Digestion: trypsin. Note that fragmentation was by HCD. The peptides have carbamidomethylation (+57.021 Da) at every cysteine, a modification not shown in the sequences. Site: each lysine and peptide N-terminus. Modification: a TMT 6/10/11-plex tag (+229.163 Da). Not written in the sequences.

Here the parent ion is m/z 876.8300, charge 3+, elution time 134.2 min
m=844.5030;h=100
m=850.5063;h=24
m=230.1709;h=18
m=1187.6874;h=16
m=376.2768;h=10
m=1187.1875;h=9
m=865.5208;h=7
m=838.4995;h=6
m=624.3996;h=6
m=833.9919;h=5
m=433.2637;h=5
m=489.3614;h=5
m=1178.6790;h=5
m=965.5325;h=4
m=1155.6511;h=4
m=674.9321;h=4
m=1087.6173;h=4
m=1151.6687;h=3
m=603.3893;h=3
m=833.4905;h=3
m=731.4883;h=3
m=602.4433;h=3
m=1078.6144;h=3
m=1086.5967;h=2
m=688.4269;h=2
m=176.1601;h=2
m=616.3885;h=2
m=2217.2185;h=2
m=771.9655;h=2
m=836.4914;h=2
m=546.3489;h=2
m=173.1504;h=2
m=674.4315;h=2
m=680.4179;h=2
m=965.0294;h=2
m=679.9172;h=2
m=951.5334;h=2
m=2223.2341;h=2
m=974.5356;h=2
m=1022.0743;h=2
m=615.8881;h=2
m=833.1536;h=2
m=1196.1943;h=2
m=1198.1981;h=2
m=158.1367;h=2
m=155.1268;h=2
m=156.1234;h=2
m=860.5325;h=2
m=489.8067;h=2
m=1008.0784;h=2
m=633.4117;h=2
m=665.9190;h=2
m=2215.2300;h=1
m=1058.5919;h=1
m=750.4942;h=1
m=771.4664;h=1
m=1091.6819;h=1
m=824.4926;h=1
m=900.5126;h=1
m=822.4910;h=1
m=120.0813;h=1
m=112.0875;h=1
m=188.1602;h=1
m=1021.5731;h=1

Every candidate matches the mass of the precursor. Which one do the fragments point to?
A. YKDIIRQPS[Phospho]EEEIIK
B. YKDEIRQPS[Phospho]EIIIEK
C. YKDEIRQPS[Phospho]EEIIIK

A
The matched b and y ions number 13 for A, 5 for B and 6 for C.

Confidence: 99%
Interpreted peaks: whole tag 230.1709 | y(1) 376.2768 | b(3) 865.5208 | b(6)^2 624.3996 | y(12)-98^2 M+1 833.9919 | b(3)^2 433.2637 | y(2) 489.3614 | b(12)-98^2 M+1 965.5325 | y(8)-98 1155.6511 | y(12)-98^2 833.4905 | y(4) 731.4883 | y(3) 602.4433 | b(7)^2 688.4269 | b(6)-17^2 M+1 616.3885 | b(9)-98^2 M+1 771.9655 | b(5)^2 546.3489 | b(7)-17^2 M+1 680.4179 | b(12)-98^2 965.0294 | b(7)-17^2 679.9172 | b(13)-98^2 M+1 1022.0743 | b(6)-17^2 615.8881 | y(5) 860.5325 | b(4)^2 489.8067 | y(7)-98 1058.5919 | b(2) 750.4942 | b(9)-98^2 771.4664 | b(5) 1091.6819 | b(11)-98^2 900.5126 | immonium R-17 112.0875 | b(13)-98^2 1021.5731